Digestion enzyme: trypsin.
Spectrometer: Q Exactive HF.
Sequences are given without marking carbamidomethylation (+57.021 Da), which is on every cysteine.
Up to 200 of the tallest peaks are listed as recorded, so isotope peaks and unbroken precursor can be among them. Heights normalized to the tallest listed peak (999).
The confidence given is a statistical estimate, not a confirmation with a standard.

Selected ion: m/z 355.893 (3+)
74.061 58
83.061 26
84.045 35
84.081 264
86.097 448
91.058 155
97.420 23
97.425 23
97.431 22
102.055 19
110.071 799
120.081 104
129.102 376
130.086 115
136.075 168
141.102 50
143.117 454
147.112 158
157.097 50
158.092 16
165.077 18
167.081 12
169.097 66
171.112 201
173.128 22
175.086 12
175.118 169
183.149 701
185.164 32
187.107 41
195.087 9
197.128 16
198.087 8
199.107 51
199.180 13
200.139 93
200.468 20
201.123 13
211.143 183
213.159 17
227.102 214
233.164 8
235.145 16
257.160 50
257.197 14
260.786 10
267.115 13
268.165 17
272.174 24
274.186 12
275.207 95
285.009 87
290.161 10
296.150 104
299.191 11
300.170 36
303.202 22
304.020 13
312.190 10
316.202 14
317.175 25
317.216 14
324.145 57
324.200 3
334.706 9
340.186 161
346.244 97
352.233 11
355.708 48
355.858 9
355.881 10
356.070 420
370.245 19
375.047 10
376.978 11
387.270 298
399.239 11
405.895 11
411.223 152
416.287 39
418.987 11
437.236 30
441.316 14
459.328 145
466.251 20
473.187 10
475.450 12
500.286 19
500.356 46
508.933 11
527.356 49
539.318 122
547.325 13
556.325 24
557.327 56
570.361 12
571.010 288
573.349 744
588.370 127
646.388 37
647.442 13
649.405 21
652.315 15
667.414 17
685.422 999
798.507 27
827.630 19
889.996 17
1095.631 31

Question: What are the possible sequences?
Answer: VAPLPEIAKK (high, 99%)

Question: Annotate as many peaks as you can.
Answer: 74.06 (y1++); 84.05 (immonium E-H2O); 84.08 (immonium K-NH3); 86.10 (immonium L/I); 102.06 (immonium E); 129.10 (y1-H2O); 130.09 (y1-NH3); 143.12 (a2); 147.11 (y1); 171.11 (b2); 257.20 (y2-H2O); 268.17 (b3); 275.21 (y2); 299.19 (y8+++); 334.71 (y6-NH3++); 340.19 (internal LPE); 346.24 (y3); 411.22 (internal PEIA); 437.24 (internal PLPE); 441.32 (y4-H2O); 459.33 (y4); 539.32 (internal PEIAK); 570.36 (y5-H2O); 588.37 (y5); 667.41 (y6-H2O); 685.42 (y6); 798.51 (y7)